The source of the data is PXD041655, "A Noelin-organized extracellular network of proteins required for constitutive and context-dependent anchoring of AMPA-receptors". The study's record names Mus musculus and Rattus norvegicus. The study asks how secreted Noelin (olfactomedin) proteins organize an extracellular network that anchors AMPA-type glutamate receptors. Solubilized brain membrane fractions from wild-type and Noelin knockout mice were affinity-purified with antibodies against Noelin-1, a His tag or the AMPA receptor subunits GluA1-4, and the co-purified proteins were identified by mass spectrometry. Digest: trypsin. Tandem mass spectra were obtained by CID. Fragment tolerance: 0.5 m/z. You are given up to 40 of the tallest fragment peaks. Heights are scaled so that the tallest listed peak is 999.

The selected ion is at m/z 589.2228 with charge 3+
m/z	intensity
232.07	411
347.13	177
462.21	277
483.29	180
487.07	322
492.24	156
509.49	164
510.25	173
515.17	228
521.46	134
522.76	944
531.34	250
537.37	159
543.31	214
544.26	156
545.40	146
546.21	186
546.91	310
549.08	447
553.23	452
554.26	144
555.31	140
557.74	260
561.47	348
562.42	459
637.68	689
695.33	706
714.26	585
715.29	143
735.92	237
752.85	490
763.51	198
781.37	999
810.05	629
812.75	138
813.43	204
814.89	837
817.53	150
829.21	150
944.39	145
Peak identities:
781.37 y14 2+
522.76 y9 2+
695.33 y12 2+
637.68 y11 2+
810.05 y15 2+
714.26 y6
752.85 y13 2+
232.07 y2
487.07 y8 2+
462.21 y4
813.43 y7
347.13 y3
492.24 b5
715.29 y6 isotope
521.46 y14 3+
Candidate peptides: {"M(+15.99)GGDDVMAC(+57.02)VHDDN(+0.98)GR": "firm, 98%"}
Calculated mass: 1764.6502 Da; Matched intensity: 52%; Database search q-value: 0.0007; Measured neutral mass: 1764.647 Da